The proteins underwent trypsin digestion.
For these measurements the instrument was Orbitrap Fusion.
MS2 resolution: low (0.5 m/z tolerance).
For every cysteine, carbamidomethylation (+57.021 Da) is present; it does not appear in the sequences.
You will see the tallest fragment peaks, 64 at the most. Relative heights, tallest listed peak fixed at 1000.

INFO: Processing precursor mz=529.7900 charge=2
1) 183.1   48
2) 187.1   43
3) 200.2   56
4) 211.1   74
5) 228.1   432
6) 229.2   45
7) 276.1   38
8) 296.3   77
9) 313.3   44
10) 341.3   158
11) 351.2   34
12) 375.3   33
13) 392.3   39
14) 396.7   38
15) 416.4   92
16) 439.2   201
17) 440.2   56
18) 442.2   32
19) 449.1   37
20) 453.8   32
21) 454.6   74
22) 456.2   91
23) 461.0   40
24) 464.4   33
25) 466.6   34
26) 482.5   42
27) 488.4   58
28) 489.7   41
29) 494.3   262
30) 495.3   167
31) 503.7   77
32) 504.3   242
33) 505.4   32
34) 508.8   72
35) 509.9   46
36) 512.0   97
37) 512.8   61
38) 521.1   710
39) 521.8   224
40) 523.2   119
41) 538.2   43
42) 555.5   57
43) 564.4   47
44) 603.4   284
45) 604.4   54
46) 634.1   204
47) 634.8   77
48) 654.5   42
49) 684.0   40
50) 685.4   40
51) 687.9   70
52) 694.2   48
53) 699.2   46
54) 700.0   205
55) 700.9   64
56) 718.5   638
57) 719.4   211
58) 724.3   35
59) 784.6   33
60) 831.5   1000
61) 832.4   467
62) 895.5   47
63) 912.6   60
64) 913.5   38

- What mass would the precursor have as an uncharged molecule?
  By the relation M = (m/z − 1.00728) × 2, M is 1057.565 Da.

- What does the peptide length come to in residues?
  9 amino acid residues.

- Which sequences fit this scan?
  LNLDVEVEK
Reliability: 99%

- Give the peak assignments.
  y7 831.5
precursor-H2O²⁺ 521.1
y6 718.5
y7 M+1 832.4
b2 228.1
y5 603.4
y4 504.3
y6 M+1 719.4
b4-NH3 439.2
b3 341.3
y7²⁺ 416.4
b4 456.2
b2-NH3 211.1
b8 912.6
b5 555.5
b4-NH3 M+1 440.2
a2 200.2
y5 M+1 604.4
b8-NH3 895.5
a3 313.3
b8 M+1 913.5
y3 375.3
y4 M+1 505.4

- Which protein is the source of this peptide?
  Polyphosphate:AMP phosphotransferase (pap, A0ABT5ULC2), residues 5 to 13; the same sequence is also encoded elsewhere (other genes: 2).

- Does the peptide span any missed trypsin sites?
  It has none.

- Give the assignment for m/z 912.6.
  Ion: b8. m/z: 912.6. Corresponds to the first 8 residues (LNLDVEVE), charge 1+.

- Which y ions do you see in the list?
  y3, y4, y5, y6 and y7.